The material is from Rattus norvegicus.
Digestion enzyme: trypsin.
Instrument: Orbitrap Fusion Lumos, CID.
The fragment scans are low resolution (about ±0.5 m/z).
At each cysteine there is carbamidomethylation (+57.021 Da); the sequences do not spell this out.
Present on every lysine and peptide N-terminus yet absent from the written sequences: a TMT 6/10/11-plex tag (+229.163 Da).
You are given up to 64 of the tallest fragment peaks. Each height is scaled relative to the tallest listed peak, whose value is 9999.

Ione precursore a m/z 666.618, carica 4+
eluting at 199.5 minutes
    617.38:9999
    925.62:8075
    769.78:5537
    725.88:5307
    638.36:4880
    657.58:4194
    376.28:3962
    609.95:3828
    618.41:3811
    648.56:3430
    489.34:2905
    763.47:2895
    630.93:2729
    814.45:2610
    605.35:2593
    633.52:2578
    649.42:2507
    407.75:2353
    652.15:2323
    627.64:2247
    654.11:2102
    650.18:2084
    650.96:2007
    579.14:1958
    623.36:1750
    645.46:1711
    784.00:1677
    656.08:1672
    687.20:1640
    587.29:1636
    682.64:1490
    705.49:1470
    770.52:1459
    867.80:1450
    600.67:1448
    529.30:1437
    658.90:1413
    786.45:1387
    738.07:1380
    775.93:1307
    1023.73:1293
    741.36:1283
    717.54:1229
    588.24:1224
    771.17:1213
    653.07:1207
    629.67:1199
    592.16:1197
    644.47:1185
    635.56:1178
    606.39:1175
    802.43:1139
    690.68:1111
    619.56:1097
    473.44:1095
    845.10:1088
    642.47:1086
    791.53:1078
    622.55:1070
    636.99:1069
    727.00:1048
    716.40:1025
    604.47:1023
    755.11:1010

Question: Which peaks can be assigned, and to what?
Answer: 376.28: y1 +K, 489.34: y2 +I, 618.41: y3 +E, 717.54: y4 +V, 814.45: y5 +P, 605.35: b3 +IFD, 784.00: b11++, 925.62: b14++ +PAD, 617.38: b14+++, 1023.73: b16++ +PV, 587.29: b3-H2O, 725.88: b17+++ or y17+++, 619.56: y3 iso1

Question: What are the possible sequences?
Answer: IFDVHVIDFHNPADPVEIK
Est. probability: 0.99

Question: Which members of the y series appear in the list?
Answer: y1, y2, y3, y4 and y5.

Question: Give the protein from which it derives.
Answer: peptidylprolyl isomerase (Fkbp10, Q5U2V1), residues 370 to 388.

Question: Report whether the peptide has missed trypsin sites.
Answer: No missed cleavages.